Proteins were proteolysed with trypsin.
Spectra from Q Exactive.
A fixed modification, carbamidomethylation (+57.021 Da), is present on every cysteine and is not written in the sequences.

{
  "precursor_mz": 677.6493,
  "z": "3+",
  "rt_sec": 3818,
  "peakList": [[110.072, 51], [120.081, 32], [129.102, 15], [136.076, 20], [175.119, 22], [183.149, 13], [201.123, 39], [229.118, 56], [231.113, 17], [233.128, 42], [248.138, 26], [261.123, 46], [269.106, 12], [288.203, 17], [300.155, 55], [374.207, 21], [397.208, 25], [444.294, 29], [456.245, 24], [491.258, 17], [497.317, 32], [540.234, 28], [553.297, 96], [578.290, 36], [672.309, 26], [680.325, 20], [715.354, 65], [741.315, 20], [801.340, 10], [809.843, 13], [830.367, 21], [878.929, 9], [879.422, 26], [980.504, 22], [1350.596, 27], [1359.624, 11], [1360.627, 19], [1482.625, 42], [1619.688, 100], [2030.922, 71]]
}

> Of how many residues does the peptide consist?
Residue count: 17.

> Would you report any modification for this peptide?
The answer is no.

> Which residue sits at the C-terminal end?
It is arginine (R).

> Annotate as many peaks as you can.
y(1) +R at 175.119; y(4) +TTN at 491.258; y(5) +S at 578.290; y(6) +H at 715.354; y(7) +D at 830.367; y(11) at 1350.596; y(12)^2+ +M at 741.315; y(13)^2+ +H at 809.843; b(2) +DL at 229.118; b(3) +A at 300.155; y(13)-NH3^2+ at 801.340; a(2) at 201.123; parent at 2030.922; imm H at 110.072; imm Y at 136.076

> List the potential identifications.
DLAIHMYDEIDHSTTNR
Certainty: near certain

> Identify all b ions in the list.
b2 and b3.

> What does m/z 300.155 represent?
m/z 300.155 is labelled b(3), which refers to the first 3 residues (DLA), charge 1+.

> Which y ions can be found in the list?
y1, y4, y5, y6, y7, y11, y12 and y13.

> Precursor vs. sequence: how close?
The expected m/z is 677.6461, making the error +4.8 ppm.